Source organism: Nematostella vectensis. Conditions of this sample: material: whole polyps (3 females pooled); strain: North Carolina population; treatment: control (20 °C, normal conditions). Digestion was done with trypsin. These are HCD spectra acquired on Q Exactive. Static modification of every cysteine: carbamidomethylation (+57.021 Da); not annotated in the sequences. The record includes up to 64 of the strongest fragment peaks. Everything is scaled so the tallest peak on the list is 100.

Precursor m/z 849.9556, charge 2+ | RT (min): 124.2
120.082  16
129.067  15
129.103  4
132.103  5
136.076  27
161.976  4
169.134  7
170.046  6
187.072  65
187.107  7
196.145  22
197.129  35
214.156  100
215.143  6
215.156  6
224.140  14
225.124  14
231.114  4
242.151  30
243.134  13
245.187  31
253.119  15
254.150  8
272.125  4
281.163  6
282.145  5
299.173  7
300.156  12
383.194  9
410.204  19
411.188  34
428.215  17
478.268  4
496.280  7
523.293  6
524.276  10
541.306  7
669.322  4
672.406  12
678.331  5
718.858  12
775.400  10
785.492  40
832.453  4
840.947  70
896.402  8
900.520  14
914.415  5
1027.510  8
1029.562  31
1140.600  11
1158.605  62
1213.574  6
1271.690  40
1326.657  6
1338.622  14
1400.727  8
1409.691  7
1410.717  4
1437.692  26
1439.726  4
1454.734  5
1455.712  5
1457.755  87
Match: QIGEIEEDLRDGVLL (confidence 0.99)
Monoisotopic mass: 1697.8836 Da | Precursor mass error: +7.7 ppm | Explained intensity: 77% | Backbone bonds with an ion: 11 of 14 | Protein: Alpha actinin (NEMVEDRAFT_v1g206855, A7S4X0) | Position in protein: 47-61 | Organism: Nematostella vectensis | Neutral mass: 1697.897 Da | Termini: one end was not made by the enzyme
Interpreted peaks:
132.103	y_1+
187.072	int GE
214.156	a_2+
224.140	b_2-H2O+
225.124	b_2-NH3+
242.151	b_2+
243.134	int EI
245.187	y_2+
272.125	int DGV
281.163	b_3-H2O+
282.145	b_3-NH3+
299.173	b_3+
300.156	int IGE
410.204	b_4-H2O+
411.188	b_4-NH3+
428.215	b_4+
523.293	b_5-H2O+
524.276	b_5-NH3+
541.306	b_5+
669.322	b_12-H2O++
672.406	y_6+
678.331	b_12++
718.858	b_13-H2O++
775.400	b_14-H2O++
785.492	y_7+
840.947	parent-H2O++
896.402	b_8-H2O+
900.520	y_8+
914.415	b_8+
1029.562	y_9+
1140.600	y_10-H2O+
1158.605	y_10+
1271.690	y_11+
1338.622	b_12-NH3+
1400.727	y_12+
1437.692	b_13-NH3+
1457.755	y_13+